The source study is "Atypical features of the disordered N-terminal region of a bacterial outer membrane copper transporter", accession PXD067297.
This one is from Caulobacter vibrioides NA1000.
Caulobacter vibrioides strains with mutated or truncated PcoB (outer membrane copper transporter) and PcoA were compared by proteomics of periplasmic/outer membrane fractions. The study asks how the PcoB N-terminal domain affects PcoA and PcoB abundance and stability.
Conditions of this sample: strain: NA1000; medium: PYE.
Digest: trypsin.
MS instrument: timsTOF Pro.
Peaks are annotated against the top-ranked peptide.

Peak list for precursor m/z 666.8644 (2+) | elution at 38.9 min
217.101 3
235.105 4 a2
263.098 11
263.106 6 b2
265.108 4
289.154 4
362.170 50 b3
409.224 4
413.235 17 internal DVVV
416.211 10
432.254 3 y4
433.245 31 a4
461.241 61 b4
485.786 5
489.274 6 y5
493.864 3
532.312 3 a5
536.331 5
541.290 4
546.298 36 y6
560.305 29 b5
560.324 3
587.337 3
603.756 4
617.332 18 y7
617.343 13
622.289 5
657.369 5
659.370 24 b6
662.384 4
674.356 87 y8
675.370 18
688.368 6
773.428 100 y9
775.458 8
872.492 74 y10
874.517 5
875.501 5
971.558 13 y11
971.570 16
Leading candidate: FDVVVVGAGGSGLR (very high, 99%)
Chemical formula: C59H97N17O18
Calculated mass: 1331.7197 Da
Bonds covered: 9 of 13
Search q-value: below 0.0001
Protein's organism: Caulobacter vibrioides
Precursor neutral mass: 1331.714 Da